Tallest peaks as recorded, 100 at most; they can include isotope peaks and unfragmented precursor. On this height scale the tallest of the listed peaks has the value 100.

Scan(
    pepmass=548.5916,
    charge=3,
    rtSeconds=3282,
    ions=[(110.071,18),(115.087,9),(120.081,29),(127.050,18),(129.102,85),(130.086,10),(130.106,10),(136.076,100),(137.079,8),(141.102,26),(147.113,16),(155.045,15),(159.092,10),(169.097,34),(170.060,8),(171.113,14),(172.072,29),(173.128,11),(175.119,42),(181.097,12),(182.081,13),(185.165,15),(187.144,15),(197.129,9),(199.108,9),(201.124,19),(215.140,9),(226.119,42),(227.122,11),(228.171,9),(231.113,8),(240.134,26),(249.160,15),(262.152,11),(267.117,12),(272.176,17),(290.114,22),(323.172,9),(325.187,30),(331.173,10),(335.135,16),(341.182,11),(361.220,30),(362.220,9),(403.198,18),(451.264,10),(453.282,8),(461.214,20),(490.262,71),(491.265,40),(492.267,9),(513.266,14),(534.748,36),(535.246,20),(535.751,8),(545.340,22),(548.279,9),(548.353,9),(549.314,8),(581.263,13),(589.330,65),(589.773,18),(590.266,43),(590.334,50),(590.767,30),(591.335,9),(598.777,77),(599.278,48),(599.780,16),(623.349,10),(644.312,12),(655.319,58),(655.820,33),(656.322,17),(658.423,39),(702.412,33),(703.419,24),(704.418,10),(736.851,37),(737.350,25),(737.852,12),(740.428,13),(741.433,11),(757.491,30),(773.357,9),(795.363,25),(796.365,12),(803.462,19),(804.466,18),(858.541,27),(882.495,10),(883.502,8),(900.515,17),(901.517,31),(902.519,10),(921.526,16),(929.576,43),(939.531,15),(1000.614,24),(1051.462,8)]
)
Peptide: GNYIQFMESENRR [very high]
PTMs: none | Molecular formula: C69H106N22O23S | Theoretical neutral mass: 1642.7522 Da | Precursor error: +0.5 ppm | Bond coverage: 7 of 12 | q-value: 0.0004 | Order not shown by the fragments: G1-N2, M7-E8, S9-R12
Interpreted peaks: immonium F at 120.081; immonium Y at 136.076; immonium Y 13C at 137.079; b2-NH3 at 155.045; b2 at 172.072; y1 at 175.119; y5^2+ at 331.173; b3 at 335.135; y7^2+ at 461.214; y8^2+ at 534.748; y8^2+ 13C at 535.246; y8^2+ 13C2 at 535.751; y9-H2O^2+ at 589.773; y9-NH3^2+ at 590.266; y9-NH3^2+ 13C at 590.767; y9^2+ at 598.777; y9^2+ 13C at 599.278; y9^2+ 13C2 at 599.780; y5-NH3 at 644.312; y10^2+ at 655.319; y10^2+ 13C at 655.820; y10^2+ 13C2 at 656.322; y11^2+ at 736.851; y11^2+ 13C at 737.350; y11^2+ 13C2 at 737.852; y6-NH3 at 773.357; y8-NH3 at 1051.462
Probable second peptide in the scan: KVPQVSTPTLVEVSR (3+), giving b2 at 228.171; y2 at 262.152; y3 at 361.220; b4 at 453.282; y4 at 490.262; y5 at 589.330; y6 at 702.412; b7 at 740.428; y7 at 803.462; y8 at 900.515

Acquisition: Digest: trypsin. The instrument in this experiment was Orbitrap Exploris 480; ions were fragmented by HCD.